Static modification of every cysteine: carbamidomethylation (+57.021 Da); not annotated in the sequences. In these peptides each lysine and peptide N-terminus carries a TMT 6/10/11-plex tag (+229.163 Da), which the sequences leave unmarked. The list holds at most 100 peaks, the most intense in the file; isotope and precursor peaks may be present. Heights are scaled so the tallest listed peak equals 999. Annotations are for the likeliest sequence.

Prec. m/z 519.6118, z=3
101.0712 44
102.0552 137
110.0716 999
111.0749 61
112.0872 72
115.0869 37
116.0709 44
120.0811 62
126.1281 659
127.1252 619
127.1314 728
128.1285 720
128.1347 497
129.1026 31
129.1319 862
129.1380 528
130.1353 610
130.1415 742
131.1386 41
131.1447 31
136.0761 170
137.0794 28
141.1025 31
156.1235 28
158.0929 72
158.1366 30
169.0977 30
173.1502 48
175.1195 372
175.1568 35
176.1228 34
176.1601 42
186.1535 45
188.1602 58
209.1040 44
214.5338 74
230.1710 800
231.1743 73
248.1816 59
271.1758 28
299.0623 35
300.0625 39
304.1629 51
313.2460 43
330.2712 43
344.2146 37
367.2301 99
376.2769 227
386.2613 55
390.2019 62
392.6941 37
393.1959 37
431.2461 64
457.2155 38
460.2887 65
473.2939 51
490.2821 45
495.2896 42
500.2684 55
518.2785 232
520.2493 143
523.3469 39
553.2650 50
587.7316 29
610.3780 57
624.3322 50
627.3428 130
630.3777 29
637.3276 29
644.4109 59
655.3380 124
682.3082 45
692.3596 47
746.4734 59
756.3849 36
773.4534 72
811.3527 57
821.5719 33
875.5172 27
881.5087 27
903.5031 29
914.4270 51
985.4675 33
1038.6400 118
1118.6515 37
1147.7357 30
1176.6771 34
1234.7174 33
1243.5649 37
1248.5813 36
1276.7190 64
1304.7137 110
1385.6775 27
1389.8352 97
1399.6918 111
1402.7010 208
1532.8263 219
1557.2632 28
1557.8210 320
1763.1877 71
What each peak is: 175.1195 [y1 +R] | 460.2887 [y4 +TAL] | 644.4109 [y6 +AI] | 773.4534 [y7 +E] | 344.2146 [b1 +N] | 431.2461 [b2 +S] | 655.3380 [b4 +SH] | 392.6941 [b5++ +E] | 457.2155 [b6++ +E] | 158.0929 [y1-NH3] | 271.1758 [y2-NH3] | 500.2684 [b3-H2O] | 637.3276 [b4-H2O] | 490.2821 [a3] | 627.3428 [a4] | 102.0552 [imm. E] | 110.0716 [imm. H] | 112.0872 [imm. R-NH3] | 230.1710 [tag ion] | 126.1281 [reporter ion] | 127.1252 [reporter ion] | 127.1314 [reporter ion] | 128.1285 [reporter ion] | 128.1347 [reporter ion] | 129.1319 [reporter ion] | 129.1380 [reporter ion] | 130.1353 [reporter ion] | 130.1415 [reporter ion] | 131.1386 [reporter ion] | 131.1447 [reporter ion] | 111.0749 [imm. H 13C] | 176.1228 [y1 13C] | 231.1743 [tag ion 13C] | 393.1959 [b5++ 13C]
Candidate: NSSHEEAITALR
Probability correct: 99%
Modifications: only the fixed ones; Precursor error: -1.4 ppm; Intensity explained: 69%; Bond coverage: 7 of 11; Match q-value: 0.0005; Protein: InaD-like protein (PATJ, Q8NI35); Residues: 1495-1506

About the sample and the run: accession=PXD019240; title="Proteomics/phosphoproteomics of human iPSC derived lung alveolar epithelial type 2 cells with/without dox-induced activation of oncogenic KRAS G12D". Sample origin: Homo sapiens. Sample conditions: strain: iPSC line with NKX2-1 GFP and SFTPC tdTomato reporters; material: iPSC-derived alveolar epithelial type 2 cells; genotype: doxycycline-inducible KRAS G12D in AAVS1; extract: whole proteome; tmt mix: doxycycline vs vehicle. Protease for the digest: trypsin. Acquisition was done on Q Exactive HF-X. Where isotope peaks gave a fragment's charge, it was converted to its singly charged m/z.